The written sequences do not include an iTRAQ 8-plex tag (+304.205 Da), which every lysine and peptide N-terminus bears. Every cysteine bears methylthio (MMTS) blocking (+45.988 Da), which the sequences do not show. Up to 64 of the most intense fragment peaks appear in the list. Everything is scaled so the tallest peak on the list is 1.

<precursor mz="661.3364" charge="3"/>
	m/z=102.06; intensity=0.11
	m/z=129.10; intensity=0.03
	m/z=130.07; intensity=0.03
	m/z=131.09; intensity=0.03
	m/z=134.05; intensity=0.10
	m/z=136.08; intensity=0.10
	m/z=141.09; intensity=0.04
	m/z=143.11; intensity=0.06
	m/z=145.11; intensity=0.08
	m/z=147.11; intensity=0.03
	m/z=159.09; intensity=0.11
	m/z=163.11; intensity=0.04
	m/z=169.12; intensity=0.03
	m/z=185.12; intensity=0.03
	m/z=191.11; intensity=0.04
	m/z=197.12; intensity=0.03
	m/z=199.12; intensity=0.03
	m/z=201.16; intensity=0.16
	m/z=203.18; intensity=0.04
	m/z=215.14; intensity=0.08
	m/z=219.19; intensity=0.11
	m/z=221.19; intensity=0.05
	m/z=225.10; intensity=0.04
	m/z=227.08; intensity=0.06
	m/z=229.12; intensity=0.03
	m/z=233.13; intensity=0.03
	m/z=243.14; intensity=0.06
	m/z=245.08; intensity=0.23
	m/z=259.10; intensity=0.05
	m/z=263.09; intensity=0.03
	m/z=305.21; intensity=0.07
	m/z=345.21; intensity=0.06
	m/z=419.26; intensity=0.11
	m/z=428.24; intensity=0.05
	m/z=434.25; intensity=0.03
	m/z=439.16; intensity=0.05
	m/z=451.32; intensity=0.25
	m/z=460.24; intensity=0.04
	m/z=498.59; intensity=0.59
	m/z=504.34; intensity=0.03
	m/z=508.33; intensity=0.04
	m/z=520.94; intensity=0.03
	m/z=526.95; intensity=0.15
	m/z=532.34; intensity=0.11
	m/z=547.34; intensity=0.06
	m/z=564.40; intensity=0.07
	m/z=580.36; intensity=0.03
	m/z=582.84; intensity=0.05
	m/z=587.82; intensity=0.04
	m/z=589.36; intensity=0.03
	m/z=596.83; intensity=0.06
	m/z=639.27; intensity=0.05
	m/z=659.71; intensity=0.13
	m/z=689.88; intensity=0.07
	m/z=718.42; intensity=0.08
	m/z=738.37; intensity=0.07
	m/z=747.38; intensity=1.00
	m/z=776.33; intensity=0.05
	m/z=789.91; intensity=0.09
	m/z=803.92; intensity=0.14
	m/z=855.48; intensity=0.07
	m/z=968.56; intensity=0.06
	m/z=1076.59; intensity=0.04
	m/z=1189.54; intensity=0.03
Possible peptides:
#1 NLWHLSHEGDILED [99%]
Molecular formula: C81[13C]7H132N23[15N]O28
Monoisotopic mass: 1980.9848 Da
Precursor mass error: +1.3 ppm
Bond coverage: 10 of 13
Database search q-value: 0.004
Order taken from the database: S6-H7, E8-D10
Fragment matches: b10^2 at 747.38, b11^2 at 803.92, b2 at 532.34, b1 at 419.26, y1 at 134.05, b3 at 718.42, cleaved tag at 305.21, b10-18^2 at 738.37, b4 at 855.48, b7^2 at 596.83, b5 at 968.56, internal HEGD at 439.16, b4^2 at 428.24, b7-18^2 at 587.82, a2 at 504.34, y2 at 263.09

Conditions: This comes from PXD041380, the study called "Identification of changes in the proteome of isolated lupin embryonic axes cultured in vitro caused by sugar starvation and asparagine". Species in the dataset: Lupinus albus and Lupinus mutabilis. Sample conditions: material: embryonic axes; time: 96 h in vitro culture; medium: Heller medium. Proteolysis: trypsin. Instrument used: Q Exactive.